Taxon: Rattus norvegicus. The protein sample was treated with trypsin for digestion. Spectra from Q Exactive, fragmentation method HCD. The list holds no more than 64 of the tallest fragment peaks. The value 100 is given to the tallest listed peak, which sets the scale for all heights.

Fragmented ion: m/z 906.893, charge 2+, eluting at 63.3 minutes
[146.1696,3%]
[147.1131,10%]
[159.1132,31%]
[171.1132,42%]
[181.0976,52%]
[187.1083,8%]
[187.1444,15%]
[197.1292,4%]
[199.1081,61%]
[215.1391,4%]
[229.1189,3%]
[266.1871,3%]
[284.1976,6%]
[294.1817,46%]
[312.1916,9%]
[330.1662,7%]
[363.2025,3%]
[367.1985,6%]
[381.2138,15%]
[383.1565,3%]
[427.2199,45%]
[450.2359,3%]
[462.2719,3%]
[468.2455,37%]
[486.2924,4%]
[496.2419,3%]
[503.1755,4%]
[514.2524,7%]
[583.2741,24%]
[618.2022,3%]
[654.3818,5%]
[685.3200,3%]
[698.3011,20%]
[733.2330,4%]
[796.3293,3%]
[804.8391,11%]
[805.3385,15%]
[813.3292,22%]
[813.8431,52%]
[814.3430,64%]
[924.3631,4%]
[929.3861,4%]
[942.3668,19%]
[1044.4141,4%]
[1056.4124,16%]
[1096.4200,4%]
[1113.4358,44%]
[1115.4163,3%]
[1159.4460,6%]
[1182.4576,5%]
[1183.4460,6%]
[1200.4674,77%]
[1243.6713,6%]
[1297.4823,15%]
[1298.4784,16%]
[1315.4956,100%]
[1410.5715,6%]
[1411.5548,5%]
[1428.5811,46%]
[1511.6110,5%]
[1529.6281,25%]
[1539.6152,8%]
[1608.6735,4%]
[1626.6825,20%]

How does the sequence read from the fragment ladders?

Precursor at m/z 906.893 and 2+, hence neutral mass 1811.771 Da.

y series read C-terminus first; origin at water plus a proton (19.018):
y1 147.1131: +128.0953 = K
y2 294.1817: +147.0686 = F
y3 381.2138: +87.0321 = S
y4 468.2455: +87.0317 = S
y5 583.2741: +115.0286 = D
y6 698.3011: +115.0270 = D
y7 813.3292: +115.0281 = D
y8 942.3668: +129.0376 = E
y9 1056.4124: +114.0456 = N
y10 1113.4358: +57.0234 = G
y11 1200.4674: +87.0316 = S
y12 1315.4956: +115.0282 = D
y13 1428.5811: +113.0855 = L/I
y14 1529.6281: +101.0470 = T
y15 1626.6825: +97.0544 = P
Spacing between the final y ion and MH+: 186.10 = a gap that could be W, or S + V

What the steps support is [186.10 Da]PTLDSGNEDDDSSFK; they leave the rest open. Mass does not tell L from I, so L stands for either.

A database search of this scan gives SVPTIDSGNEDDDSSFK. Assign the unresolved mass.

SV weighs 186.100, for the gap of 186.10.
Calculated mass 1811.770 Da; observed 1811.771 Da.

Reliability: firm, 99%
What each peak is: {"147.1131": "y1", "294.1817": "y2", "381.2138": "y3", "468.2455": "y4", "583.2741": "y5", "698.3011": "y6", "813.3292": "y7", "942.3668": "y8", "1056.4124": "y9", "1113.4358": "y10", "1200.4674": "y11", "1315.4956": "y12", "1428.5811": "y13", "1529.6281": "y14", "1626.6825": "y15", "813.8431": "y15^2", "187.1083": "b2", "363.2025": "y3-H2O", "450.2359": "y4-H2O", "924.3631": "y8-H2O", "1182.4576": "y11-H2O", "1183.4460": "y11-NH3", "1297.4823": "y12-H2O", "1298.4784": "y12-NH3", "1410.5715": "y13-H2O", "1411.5548": "y13-NH3", "1511.6110": "y14-H2O", "1608.6735": "y15-H2O", "804.8391": "y15-H2O^2", "805.3385": "y15-NH3^2", "367.1985": "b4-H2O", "159.1132": "a2", "171.1132": "internal PT-CO", "181.0976": "internal PT-H2O", "187.1444": "internal TI-CO", "197.1292": "internal VP", "199.1081": "internal PT", "215.1391": "internal TI", "229.1189": "internal ID", "312.1916": "internal PTI", "330.1662": "internal TID", "427.2199": "internal PTID", "514.2524": "internal PTIDS", "814.3430": "y15^2 iso1"}